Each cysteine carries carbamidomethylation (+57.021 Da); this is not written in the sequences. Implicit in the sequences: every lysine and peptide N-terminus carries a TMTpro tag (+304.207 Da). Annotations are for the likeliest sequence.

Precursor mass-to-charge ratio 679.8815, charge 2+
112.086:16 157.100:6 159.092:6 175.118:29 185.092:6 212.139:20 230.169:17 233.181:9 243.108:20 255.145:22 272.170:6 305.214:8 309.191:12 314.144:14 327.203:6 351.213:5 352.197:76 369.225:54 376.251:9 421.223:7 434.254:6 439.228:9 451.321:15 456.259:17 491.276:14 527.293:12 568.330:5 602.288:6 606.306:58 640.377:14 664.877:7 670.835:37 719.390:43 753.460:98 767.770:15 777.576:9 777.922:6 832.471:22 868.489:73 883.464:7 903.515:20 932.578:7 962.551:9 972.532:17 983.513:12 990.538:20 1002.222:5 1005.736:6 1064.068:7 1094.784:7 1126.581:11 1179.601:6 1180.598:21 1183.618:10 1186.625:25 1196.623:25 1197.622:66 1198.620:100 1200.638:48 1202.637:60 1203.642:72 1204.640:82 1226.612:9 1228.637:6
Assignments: y_1 +R (175.118); y_2 +P (272.170); y_3 +P (369.225); y_4 +S (456.259); y_5 +A (527.293); y_6 +L (640.377); y_7 +I (753.460); y_8 +D (868.489); y_9 +D (983.513); b_1 +A (376.251); b_2 +D (491.276); b_3 +D (606.306); b_4 +I (719.390); b_5 +L (832.471); b_6 +A (903.515); b_7 +S (990.538); y_2-NH3 (255.145); y_3-H2O (351.213); y_3-NH3 (352.197); y_4-NH3 (439.228); b_7-H2O (972.532); a_7 (962.551); int SP (185.092); imm. R-NH3 (112.086); cleaved tag (305.214)
Plausible peptides:
#1 ADDILASPPR, 99%
Modified residues: only the fixed ones | Formula: C53[13C]7H100N14[15N]2O19 | Precursor error: -3.1 ppm | Intensity explained: 45% | Protein match: Collagen alpha-1(XVIII) chain (COL18A1, P39060) | Species: Homo sapiens | Observed mass: 1357.748 Da | Order not shown by the fragments: none

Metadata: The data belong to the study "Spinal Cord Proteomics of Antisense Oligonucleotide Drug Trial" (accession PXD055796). The sample was sourced from Homo sapiens. Sample details: run type: fraction series; material: spinal cord tissue; extract: high-pH reversed-phase peptide fraction; fraction: 60. Peptides were produced with trypsin as the protease. Spectra were acquired by HCD fragmentation; the instrument was Orbitrap Astral.